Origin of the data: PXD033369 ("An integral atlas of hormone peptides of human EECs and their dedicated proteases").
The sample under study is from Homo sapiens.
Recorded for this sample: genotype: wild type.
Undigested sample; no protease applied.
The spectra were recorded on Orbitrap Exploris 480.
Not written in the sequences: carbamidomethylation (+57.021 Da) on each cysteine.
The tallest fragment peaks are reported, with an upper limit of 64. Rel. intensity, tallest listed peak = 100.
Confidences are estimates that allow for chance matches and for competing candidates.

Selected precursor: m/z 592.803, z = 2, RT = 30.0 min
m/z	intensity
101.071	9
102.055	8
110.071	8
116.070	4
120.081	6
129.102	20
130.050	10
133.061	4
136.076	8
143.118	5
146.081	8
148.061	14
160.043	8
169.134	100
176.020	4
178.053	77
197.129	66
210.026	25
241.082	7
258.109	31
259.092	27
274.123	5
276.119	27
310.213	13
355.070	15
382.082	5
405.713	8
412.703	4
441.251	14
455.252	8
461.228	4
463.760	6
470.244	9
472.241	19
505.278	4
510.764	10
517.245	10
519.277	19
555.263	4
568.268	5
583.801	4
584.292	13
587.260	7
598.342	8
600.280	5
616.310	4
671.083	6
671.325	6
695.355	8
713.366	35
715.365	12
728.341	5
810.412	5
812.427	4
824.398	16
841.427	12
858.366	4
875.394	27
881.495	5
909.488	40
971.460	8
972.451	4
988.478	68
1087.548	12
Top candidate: PVLCKDPVQE, firm
Mods: only the fixed ones | Calculated monoisotopic mass: 1183.5907 Da | Matched intensity: 67% | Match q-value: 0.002 | From protein: Pyruvate kinase PKM (PKM, P14618) | Organism: Homo sapiens | Neutral mass: 1183.591 Da | Stretches of unproven order: none
Marked peaks:
169.134  a2
988.478  y8
197.129  b2
909.488  b8
713.366  b6
258.109  y2-H2O
276.119  y2
259.092  y2-NH3
875.394  y7
519.277  b9^2+
472.241  y4
148.061  y1
584.292  parent-NH3^2+
310.213  b3
715.365  y6
1087.548  y9
517.245  internal LCKD
130.050  y1-H2O
510.764  b9-NH3^2+
101.071  imm. Q
470.244  b4
971.460  y8-NH3
405.713  b7^2+
598.342  b5
695.355  b6-H2O
455.252  b8^2+
102.055  imm. E
810.412  b7
881.495  a8
274.123  internal LC
858.366  y7-NH3
583.801  parent-H2O^2+